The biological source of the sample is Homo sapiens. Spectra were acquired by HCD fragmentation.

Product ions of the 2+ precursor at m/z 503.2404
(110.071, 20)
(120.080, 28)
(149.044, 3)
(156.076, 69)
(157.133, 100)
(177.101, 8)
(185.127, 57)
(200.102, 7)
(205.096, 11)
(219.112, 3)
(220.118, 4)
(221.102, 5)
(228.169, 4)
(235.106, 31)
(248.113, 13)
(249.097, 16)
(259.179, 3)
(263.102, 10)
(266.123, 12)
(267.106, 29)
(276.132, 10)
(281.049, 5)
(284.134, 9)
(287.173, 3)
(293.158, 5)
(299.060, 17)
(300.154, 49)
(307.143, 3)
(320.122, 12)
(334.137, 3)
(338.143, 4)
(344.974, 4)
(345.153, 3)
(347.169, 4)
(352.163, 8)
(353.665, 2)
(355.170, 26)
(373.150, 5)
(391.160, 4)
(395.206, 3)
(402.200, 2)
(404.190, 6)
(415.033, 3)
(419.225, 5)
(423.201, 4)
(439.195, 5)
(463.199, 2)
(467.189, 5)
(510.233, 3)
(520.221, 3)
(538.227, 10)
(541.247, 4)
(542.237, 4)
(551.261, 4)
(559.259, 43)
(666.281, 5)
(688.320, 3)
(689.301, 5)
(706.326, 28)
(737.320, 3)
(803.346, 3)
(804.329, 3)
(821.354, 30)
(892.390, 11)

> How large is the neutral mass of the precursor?
1004.466 Da, calculated as (m/z − 1.00728) × 2.

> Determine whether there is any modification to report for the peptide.
Modifications to report: none.

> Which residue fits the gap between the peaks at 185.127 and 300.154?
The residue matching the gap of 115.027 is aspartate (D), residue mass 115.027.

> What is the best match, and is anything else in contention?
LADFGFAQH
Chance of being right: 0.99

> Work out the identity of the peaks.
156.076,y1
284.134,y2
355.170,y3
559.259,y5
706.326,y6
353.665,y6^2
821.354,y7
892.390,y8
185.127,b2
300.154,b3
266.123,y2-18
267.106,y2-17
338.143,y3-17
542.237,y5-17
689.301,y6-17
345.153,y6-17^2
803.346,y7-18
804.329,y7-17
157.133,a2
177.101,internal FG-28
200.102,internal AQ
205.096,internal FG
219.112,internal FA
235.106,internal DF-28
263.102,internal DF
276.132,internal GFA
320.122,internal DFG
334.137,internal ADF
347.169,internal FAQ
352.163,internal FGF
391.160,internal ADFG
404.190,internal GFAQ
423.201,internal FGFA
467.189,internal DFGF
110.071,Imm-H
120.080,Imm-F

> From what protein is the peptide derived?
Serine/threonine-protein kinase ULK3 (ULK3, Q6PHR2), residues 155 to 163.